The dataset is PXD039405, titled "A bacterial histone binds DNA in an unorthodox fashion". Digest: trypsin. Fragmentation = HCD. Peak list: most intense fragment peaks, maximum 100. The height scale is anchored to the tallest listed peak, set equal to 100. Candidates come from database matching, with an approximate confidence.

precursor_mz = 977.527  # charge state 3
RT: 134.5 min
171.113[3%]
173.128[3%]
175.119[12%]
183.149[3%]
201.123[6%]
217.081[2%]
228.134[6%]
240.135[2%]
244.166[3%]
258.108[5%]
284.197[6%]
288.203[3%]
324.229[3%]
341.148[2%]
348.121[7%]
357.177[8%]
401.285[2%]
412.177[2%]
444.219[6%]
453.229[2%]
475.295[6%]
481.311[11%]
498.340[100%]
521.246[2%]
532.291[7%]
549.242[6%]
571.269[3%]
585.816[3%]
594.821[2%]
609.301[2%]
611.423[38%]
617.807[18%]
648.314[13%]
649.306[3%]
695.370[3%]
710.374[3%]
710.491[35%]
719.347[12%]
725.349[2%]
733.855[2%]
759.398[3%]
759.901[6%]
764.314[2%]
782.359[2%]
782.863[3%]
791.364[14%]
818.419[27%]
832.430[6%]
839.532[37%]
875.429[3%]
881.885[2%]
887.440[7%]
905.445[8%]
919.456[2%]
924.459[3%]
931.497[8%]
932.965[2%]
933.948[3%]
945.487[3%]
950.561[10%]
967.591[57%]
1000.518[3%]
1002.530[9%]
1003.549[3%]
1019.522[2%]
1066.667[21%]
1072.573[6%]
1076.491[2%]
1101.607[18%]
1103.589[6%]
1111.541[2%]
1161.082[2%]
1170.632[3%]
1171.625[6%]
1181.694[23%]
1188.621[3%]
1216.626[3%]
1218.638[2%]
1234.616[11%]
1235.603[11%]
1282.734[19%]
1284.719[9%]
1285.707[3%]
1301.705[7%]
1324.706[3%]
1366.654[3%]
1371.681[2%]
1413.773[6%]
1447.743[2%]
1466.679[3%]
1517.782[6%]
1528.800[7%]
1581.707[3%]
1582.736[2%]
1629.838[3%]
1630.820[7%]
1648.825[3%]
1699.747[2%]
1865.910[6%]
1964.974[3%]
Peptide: LGIPENAHVAVSITDMTDVQEVIPLLR, confident
Calculated mass: 2929.5583 Da
Cleavages seen: 22 of 26
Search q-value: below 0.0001
Species: Bdellovibrio bacteriovorus
Precursor neutral mass: 2929.559 Da
Stretches of unproven order: L1-G2, P4-A7
Assignments: 175.119 [y1], 288.203 [y2], 401.285 [y3], 498.340 [y4], 611.423 [y5], 710.491 [y6], 839.532 [y7], 967.591 [y8], 1066.667 [y9], 1181.694 [y10], 1282.734 [y11], 1413.773 [y12], 1528.800 [y13], 1629.838 [y14], 171.113 [b2], 284.197 [b3], 695.370 [b7], 832.430 [b8], 931.497 [b9], 1002.530 [b10], 1101.607 [b11], 1188.621 [b12], 594.821 [b12++], 1301.705 [b13], 1517.782 [b15], 759.398 [b15++], 1648.825 [b16], 875.429 [b17++], 932.965 [b18++], 481.311 [y4-NH3], 950.561 [y8-NH3], 475.295 [y8-H2O++], 1170.632 [b12-H2O], 1171.625 [b12-NH3], 585.816 [b12-H2O++], 1630.820 [b16-H2O], 924.459 [b18-NH3++], 173.128 [int SI-CO], 201.123 [int SI], 217.081 [int TD], 228.134 [int VQ], 258.108 [int QE], 324.229 [int IPL], 341.148 [int PEN], 348.121 [int TDM], 357.177 [int VQE], 549.242 [int PENAH], 759.901 [b15++ isotope]